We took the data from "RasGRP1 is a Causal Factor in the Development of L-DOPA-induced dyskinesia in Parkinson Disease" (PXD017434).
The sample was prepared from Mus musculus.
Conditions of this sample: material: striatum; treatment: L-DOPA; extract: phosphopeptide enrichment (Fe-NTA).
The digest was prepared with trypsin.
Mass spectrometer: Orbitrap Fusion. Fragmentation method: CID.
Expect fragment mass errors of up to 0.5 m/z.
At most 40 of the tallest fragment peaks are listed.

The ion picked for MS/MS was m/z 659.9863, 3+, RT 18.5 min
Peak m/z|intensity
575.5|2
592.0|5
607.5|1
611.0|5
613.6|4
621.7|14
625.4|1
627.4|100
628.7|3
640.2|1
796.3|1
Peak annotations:
- 592.0: y12^2
Assignment: (tmt)-AGS(ph)RDAAQERPSGPGGR, 50%; (tmt)-AGSRDAAQERPS(ph)GPGGR, 10%; something else, 40%